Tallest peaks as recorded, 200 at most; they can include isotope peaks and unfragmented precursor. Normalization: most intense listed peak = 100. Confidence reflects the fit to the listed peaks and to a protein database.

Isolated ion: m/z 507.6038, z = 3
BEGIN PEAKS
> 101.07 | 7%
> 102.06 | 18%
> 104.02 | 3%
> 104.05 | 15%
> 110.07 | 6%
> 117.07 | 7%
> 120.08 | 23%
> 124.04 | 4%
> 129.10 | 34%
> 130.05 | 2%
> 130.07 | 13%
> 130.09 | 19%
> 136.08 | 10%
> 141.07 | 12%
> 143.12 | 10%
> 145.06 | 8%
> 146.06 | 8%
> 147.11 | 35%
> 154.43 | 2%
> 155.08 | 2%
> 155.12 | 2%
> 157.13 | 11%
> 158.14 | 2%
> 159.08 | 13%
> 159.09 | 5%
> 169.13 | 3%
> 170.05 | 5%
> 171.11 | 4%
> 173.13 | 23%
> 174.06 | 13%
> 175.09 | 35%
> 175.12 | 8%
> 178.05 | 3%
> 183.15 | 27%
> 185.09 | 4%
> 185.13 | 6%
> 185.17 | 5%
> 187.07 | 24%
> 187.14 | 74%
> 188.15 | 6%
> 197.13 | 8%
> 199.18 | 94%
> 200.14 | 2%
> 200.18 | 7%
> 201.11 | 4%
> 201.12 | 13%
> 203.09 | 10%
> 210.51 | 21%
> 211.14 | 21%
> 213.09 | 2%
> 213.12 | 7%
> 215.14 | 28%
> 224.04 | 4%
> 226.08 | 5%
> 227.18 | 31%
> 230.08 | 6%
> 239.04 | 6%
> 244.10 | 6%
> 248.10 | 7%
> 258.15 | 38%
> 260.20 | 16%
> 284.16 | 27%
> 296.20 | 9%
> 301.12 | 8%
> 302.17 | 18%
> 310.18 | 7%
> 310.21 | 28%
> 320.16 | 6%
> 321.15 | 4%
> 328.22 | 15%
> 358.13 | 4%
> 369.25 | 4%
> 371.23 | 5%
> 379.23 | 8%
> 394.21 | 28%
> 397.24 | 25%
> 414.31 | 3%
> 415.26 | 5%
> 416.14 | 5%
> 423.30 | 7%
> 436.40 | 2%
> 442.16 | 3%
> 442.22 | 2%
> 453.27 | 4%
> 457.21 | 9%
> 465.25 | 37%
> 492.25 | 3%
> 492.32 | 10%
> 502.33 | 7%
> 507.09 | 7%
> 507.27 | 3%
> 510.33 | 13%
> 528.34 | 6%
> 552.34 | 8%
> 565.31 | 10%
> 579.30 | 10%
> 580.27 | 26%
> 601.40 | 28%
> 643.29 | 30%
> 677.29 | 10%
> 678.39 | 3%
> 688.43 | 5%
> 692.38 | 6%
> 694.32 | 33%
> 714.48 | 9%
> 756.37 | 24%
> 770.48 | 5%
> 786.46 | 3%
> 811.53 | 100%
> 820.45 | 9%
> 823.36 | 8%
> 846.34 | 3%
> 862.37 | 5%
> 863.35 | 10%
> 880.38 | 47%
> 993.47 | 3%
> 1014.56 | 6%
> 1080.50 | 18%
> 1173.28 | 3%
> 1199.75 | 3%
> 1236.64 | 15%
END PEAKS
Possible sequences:
- LITLSIGENDAGW[Trp->Kynurenin]K (confidence 0.90)
Modified residues: oxidation to kynurenine on W13
Molecular formula: C67H109N17O23
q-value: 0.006
Source protein: Uncharacterized acyl--CoA ligase YtcI (ytcI, C0SPB0)
Neutral mass: 1519.790 Da
Residues whose order the peaks leave open: G12-W13
Fragment matches:
147.11  y1
394.21  y3
465.25  y4
580.27  y5
694.32  y6
823.36  y7
880.38  y8
993.47  y9
1080.50  y10
227.18  b2
328.22  b3
528.34  b5
129.10  y1-18
130.09  y1-17
320.16  y2-17
677.29  y6-17
862.37  y8-18
863.35  y8-17
310.21  b3-18
423.30  b4-18
510.33  b5-18
199.18  a2
244.10  internal-DAG
258.15  internal-SIG
284.16  internal-TLS-18
301.12  internal-GEN
302.17  internal-TLS
358.13  internal-NDAG
371.23  internal-LSIG
415.26  internal-ITLS
416.14  internal-GEND
102.06  Imm-E
159.09  Imm-W
200.18  a2 isotope

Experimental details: Source species: Bacillus subtilis subsp. subtilis str. 168. Experimental condition: strain: 168. The digest was prepared with trypsin. Acquisition was done on Q Exactive.